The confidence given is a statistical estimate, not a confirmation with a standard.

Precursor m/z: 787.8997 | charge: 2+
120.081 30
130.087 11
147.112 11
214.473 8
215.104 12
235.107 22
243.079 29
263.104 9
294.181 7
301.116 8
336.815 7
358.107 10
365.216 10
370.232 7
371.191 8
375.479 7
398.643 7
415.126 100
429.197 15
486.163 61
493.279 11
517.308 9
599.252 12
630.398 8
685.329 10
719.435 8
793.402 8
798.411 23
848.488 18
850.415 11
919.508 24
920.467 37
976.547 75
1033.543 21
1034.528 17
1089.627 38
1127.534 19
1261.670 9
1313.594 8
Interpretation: C[+39.9949]VDGALGAELLQAFK
Confidence: favoured
Other contenders: none in contention
Matched peaks:
147.112  y1
294.181  y2
365.216  y3
493.279  y4
719.435  y6
848.488  y7
919.508  y8
976.547  y9
1089.627  y10
243.079  b2
358.107  b3
415.126  b4
486.163  b5
599.252  b6
130.087  y1-NH3
371.191  internal LGAE
120.081  imm F

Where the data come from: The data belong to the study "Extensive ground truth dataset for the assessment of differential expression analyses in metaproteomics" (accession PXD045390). Digestion: trypsin. Instrument: Orbitrap Exploris 480; fragmentation: HCD.